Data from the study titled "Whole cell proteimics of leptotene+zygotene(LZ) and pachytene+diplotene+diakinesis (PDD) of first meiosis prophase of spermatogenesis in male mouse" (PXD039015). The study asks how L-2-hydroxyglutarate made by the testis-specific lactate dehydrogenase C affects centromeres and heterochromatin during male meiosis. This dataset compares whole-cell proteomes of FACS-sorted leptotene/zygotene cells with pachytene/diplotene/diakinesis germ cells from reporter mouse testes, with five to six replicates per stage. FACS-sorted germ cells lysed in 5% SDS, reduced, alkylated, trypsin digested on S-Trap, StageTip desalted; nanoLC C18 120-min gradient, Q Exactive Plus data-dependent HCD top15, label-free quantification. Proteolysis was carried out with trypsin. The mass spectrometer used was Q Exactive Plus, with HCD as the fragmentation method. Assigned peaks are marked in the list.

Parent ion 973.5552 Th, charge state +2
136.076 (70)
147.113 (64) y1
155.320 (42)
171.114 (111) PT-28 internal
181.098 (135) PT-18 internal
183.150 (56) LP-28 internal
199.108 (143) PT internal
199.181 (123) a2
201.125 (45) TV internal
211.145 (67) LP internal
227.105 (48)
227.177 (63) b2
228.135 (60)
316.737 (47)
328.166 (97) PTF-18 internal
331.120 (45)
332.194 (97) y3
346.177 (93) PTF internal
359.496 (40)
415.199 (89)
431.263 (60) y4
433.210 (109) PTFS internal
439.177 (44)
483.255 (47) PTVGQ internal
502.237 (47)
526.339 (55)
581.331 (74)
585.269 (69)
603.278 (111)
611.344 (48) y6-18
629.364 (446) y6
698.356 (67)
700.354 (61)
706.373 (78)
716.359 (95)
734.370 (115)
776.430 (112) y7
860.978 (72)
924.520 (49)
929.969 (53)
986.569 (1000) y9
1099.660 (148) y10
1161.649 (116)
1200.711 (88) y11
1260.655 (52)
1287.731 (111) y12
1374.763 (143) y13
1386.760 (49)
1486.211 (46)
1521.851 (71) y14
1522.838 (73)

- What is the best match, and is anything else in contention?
  1. LLPTFSSTLPLFPTVGQK (confidence 99%)

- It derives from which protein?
  5'-3' DNA helicase ZGRF1 (Zgrf1, Q0VGT4), residues 152 to 169 (shared; other genes: 1).

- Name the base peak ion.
  The peak at m/z 986.569 is assigned to y9, which represents the last 9 residues (PLFPTVGQK), charge 1+.

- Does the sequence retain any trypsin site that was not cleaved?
  The peptide contains none.